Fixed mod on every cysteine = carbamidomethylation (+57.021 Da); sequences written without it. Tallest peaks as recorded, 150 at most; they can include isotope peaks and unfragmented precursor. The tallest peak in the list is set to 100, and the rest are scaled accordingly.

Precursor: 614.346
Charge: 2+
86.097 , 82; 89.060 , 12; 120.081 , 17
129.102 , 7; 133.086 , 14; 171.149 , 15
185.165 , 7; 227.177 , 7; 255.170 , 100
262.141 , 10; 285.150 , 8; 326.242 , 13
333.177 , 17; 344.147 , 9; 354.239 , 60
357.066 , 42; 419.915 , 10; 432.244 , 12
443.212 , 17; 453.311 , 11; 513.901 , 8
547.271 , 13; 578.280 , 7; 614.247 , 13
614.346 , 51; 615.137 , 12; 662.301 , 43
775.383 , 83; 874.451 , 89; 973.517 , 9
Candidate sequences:
#1 (+27.99)-LLVVLDDVADK, high
Chemical formula: C55H94N12O19; Intensity explained: 79%; Bonds covered: 8 of 10; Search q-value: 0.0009; Source protein: Dolichyl-diphosphooligosaccharide--protein glycosyltransferase subunit WBP1 (SMACR_01348, A0A8S8ZQY6); Protein's organism: Sordaria macrospora; Neutral mass: 1226.677 Da; Residues whose order the peaks leave open: L1-L2, D10-K11
Peak identities: imm. L/I at 86.10, y1-H2O at 129.10, a2 at 227.18, b2 at 255.17, y2 at 262.14, a3 at 326.24, y3 at 333.18, int LDD at 344.15, b3 at 354.24, y4 at 432.24, int VLDD at 443.21, b4 at 453.31, y5 at 547.27, parent²⁺ at 614.35, y6 at 662.30, y7 at 775.38, y8 at 874.45, y9 at 973.52

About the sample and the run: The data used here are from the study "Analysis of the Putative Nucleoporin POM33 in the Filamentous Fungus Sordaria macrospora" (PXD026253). The sample was sourced from Sordaria macrospora. The study asks which proteins interact with the putative nucleoporin POM33 in Sordaria macrospora, and whether it anchors the STRIPAK complex. TagRFP-T pulldowns from a POM33-TagRFP-T complemented deletion strain were compared with a free TagRFP-T control strain, with three biological replicates in two independent experiments, followed by label-free quantification. Sample details: material: mycelium; medium: biomalt maize medium (BMM), liquid; time: 3 days growth; extract: anti-TagRFP-T pulldown, in-gel tryptic digest. Proteins were cut into peptides with trypsin. Instrument: Q Exactive HF. Fragment m/z values are singly charged equivalents where a charge could be assigned, and as recorded otherwise.